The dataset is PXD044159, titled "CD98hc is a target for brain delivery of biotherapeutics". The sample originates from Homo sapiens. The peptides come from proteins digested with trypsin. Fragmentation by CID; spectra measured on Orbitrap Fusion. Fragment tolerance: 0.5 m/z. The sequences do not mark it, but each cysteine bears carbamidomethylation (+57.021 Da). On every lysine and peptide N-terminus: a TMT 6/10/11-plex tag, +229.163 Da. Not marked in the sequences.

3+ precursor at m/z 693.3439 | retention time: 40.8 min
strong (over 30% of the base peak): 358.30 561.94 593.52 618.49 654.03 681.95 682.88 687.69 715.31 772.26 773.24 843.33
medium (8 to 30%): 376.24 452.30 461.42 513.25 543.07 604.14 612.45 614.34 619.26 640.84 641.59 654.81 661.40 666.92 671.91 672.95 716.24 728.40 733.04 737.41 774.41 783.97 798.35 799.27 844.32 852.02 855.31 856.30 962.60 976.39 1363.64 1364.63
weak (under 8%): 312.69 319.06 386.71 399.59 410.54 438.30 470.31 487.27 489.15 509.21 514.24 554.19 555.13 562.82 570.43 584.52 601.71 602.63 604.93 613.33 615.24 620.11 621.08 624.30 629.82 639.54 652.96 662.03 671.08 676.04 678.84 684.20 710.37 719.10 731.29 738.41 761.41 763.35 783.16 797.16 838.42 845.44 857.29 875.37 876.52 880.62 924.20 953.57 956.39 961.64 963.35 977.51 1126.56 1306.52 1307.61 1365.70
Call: GP(ox)P(ox)GPMGPP(ox)GLAGPP(ox)GESGR - unlikely or GPP(ox)GPM(ox)GPP(ox)GLAGPP(ox)GESGR - unlikely or GPP(ox)GP(ox)MGPP(ox)GLAGPP(ox)GESGR - unlikely
Neutral mass: 2077.010 Da
Interpreted peaks, taking the likeliest candidate: 319.06 -> y3, 358.30 -> y7++, 487.27 -> y5-H2O, 513.25 -> b3, 514.24 -> b3 isotope, 561.94 -> b10++, 612.45 -> y13++, 618.49 -> b11++, 640.84 -> y14++, 654.03 -> b12++, 687.69 -> precursor-H2O+++, 715.31 -> y7, 716.24 -> y7 isotope, 772.26 -> y8, 773.24 -> y8 isotope, 798.35 -> b6, 799.27 -> b6 isotope, 843.33 -> y9, 844.32 -> y9 isotope, 855.31 -> b7, 856.30 -> b7 isotope, 956.39 -> y10, 1126.56 -> y12, 1363.64 -> b13